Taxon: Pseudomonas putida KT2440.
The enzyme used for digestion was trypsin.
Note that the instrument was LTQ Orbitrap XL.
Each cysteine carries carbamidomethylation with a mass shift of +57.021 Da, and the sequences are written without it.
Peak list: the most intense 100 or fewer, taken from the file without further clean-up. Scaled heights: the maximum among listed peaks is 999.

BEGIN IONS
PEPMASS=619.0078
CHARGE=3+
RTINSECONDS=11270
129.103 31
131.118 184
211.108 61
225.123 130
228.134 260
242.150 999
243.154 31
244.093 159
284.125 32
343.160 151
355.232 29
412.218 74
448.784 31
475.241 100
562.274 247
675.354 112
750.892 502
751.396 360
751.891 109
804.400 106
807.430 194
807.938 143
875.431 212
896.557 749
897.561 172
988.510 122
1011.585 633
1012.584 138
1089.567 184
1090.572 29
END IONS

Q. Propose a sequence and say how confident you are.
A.
1. LQLPADKTLAELSGGWR | 99%

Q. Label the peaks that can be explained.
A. 225.123 b2-NH3, 242.150 b2, 243.154 b2 13C, 284.125 int. PAD, 355.232 b3, 412.218 int. PADK, 475.241 y4, 562.274 y5, 675.354 y6, 750.892 y14^2, 751.396 y14^2 13C, 751.891 y14^2 13C2, 804.400 y7, 807.430 y15^2, 807.938 y15^2 13C, 875.431 y8, 988.510 y9, 1089.567 y10, 1090.572 y10 13C

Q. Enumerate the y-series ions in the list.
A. y4, y5, y6, y7, y8, y9, y10, y14 and y15.

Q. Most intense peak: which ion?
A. m/z 242.150 is labelled b2, which refers to the first 2 residues (LQ), charge 1+.

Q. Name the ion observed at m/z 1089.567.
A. The m/z 1089.567 peak is y10, meaning the last 10 residues (TLAELSGGWR), charge 1+.

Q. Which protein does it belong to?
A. ATP-binding protein Uup (uup, Q88L06), residues 143 to 159.